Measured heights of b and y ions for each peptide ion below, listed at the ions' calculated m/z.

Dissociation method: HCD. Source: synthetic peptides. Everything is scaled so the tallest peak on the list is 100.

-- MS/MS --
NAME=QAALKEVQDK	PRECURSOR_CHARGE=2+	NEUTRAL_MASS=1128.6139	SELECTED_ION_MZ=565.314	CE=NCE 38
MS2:
• 1001.5626/13 y9
• 983.5156/6 b9
• 930.5255/55 y8
• 859.4883/38 y7
• 746.4043/98 y6
• 740.4301/10 b7
• 641.3617/5 b6
• 618.3093/97 y5
• 501.2849/15 y9^2
• 492.2614/5 b9^2
• 489.2667/75 y4
• 465.7664/15 y8^2
• 430.2478/11 y7^2
• 390.1983/43 y3
• 384.2242/7 b4
• 373.7058/19 y6^2
• 271.1401/51 b3
• 262.1397/100 y2
• 200.1030/51 b2
• 147.1128/63 y1

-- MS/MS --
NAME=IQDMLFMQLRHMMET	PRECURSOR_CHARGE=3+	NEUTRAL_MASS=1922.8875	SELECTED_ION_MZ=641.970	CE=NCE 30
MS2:
• 1436.6847/5 y11
• 1323.6006/27 y10
• 1176.5322/32 y9
• 1045.4917/26 y8
• 917.4332/23 y7
• 905.9090/42 y14^2
• 902.9219/3 b14^2
• 879.4103/3 b7
• 841.8797/100 y13^2
• 804.3491/27 y6
• 784.3662/26 y12^2
• 772.8804/5 b12^2
• 718.8460/34 y11^2
• 707.3601/11 b11^2
• 662.3040/33 y10^2
• 648.2480/14 y5
• 601.3014/2 b5
• 588.7698/19 y9^2
• 523.2495/3 y8^2
• 511.1891/6 y4
• 488.2173/13 b4
• 380.1486/11 y3
• 357.1768/33 b3
• 249.1081/10 y2
• 242.1499/75 b2
• 120.0655/21 y1

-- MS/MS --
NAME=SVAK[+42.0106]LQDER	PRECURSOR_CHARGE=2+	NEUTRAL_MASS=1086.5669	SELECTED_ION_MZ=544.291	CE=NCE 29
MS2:
• 901.4738/100 y7
• 660.3311/82 y5
• 547.2471/40 y4
• 541.3344/4 b5
• 500.7747/1 y8^2
• 451.2405/27 y7^2
• 428.2504/12 b4
• 419.1885/14 y3
• 415.7220/11 y6^2
• 304.1616/31 y2
• 258.1448/9 b3
• 187.1077/42 b2
• 175.1190/11 y1

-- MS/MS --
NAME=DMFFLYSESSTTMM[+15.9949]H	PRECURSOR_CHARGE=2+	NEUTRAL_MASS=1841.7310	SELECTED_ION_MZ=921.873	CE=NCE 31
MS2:
• 1449.6025/3 y12
• 1302.5341/13 y11
• 1189.4500/30 y10
• 1026.3867/32 y9
• 939.3546/8 y8
• 817.3589/2 b6
• 810.3121/18 y7
• 723.2800/10 y6
• 654.2956/12 b5
• 636.2480/9 y5
• 541.2115/30 b4
• 535.2003/14 y4
• 434.1526/15 y3
• 394.1431/100 b3
• 303.1122/20 y2
• 247.0747/72 b2
• 156.0768/18 y1

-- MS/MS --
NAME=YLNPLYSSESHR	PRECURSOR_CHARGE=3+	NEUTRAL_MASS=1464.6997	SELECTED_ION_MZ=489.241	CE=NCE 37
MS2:
• 1075.5167/8 y9
• 978.4639/27 y8
• 865.3799/100 y7
• 702.3165/88 y6
• 615.2845/38 y5
• 601.3344/2 b5
• 538.2620/9 y9^2
• 528.2525/17 y4
• 489.7356/2 y8^2
• 488.2504/7 b4
• 433.1936/6 y7^2
• 399.2099/36 y3
• 391.1976/16 b3
• 351.6619/4 y6^2
• 312.1779/10 y2
• 277.1547/28 b2
• 200.1086/2 y3^2
• 175.1190/36 y1
• 156.5926/1 y2^2